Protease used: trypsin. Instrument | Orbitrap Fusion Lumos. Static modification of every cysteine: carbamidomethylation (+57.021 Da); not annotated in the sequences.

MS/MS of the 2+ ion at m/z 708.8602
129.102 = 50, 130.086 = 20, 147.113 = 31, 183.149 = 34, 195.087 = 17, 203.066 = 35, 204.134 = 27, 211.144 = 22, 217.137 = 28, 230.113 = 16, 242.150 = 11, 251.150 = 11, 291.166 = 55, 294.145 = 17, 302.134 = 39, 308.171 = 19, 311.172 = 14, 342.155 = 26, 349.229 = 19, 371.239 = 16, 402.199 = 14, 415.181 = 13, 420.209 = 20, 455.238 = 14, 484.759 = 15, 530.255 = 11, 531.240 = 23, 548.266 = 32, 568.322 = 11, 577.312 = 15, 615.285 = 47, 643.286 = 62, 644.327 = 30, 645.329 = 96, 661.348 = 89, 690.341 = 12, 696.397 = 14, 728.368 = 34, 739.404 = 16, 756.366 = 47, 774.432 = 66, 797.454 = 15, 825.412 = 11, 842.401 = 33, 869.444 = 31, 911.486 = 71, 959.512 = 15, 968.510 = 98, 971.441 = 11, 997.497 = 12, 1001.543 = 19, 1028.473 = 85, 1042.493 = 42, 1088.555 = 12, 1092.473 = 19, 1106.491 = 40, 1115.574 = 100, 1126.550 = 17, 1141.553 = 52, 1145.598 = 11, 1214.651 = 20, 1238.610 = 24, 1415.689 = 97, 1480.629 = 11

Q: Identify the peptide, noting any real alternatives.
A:
* SDVFGHILQESGK | very strong, 99%

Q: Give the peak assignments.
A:
y1-H2O	129.102
y1-NH3	130.086
y1	147.113
internal-GH	195.087
b2	203.066
y2	204.134
internal-LQ	242.150
internal-HI	251.150
y3	291.166
b3	302.134
internal-GHI	308.171
internal-FGH	342.155
y4-H2O	402.199
y4	420.209
internal-FGHI	455.238
y9 2+	484.759
y5-H2O	530.255
y5-NH3	531.240
y5	548.266
a6	615.285
b6	643.286
y6-NH3	644.327
y6	661.348
a7	728.368
b7	756.366
y7	774.432
b8	869.444
y8	911.486
y9	968.510
y10	1115.574
b10	1126.550
y11	1214.651

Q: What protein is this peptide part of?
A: PLAT domain-containing protein (g.19233, A0A1B6GEY0, Cuerna arida), residues 1520 to 1532.

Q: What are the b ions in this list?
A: b2, b3, b6, b7, b8 and b10.